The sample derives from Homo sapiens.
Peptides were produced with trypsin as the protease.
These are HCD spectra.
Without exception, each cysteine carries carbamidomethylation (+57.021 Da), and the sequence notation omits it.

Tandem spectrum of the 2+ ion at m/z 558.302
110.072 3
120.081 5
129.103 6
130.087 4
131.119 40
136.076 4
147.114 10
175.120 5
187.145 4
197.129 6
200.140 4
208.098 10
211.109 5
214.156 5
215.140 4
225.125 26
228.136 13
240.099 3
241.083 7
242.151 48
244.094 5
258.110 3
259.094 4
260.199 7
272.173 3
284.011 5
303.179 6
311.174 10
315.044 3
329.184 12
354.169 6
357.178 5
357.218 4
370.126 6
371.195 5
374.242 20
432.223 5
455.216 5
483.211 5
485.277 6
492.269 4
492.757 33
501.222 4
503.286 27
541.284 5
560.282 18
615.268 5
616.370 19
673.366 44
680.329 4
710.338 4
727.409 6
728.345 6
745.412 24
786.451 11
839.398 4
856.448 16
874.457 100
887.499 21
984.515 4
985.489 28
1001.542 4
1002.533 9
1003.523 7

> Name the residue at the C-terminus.
Lysine (K).

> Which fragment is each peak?
- y1, 147.114
- y2, 260.199
- y3, 374.242
- y4, 503.286
- y5, 616.370
- y6, 745.412
- y7, 874.457
- b2, 242.151
- b3, 371.195
- y1-H2O, 129.103
- y1-NH3, 130.087
- y3-NH3, 357.218
- y4-H2O, 485.277
- y6-H2O, 727.409
- y7-H2O, 856.448
- y8-NH3, 985.489
- y8-H2O++, 492.757
- b2-NH3, 225.125
- b3-NH3, 354.169
- b4-NH3, 483.211
- a2, 214.156
- int Q[Deamidated]E-H2O, 241.083
- int EN, 244.094
- int QQ[Deamidated], 258.110
- int Q[Deamidated]E, 259.094
- int IEN, 357.178
- int Q[Deamidated]EIE, 501.222

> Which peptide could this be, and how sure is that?
LQQ[Deamidated]EIENLK 98%
Probable second peptide in the scan: LNTILQEQR, charge 2, m/z 557.82; its peaks: y1 175.120, b2 228.136, y2 303.179, b3 329.184, y3 432.223, y4 560.282, y5 673.366, y6 786.451, y7 887.499, y8 1001.542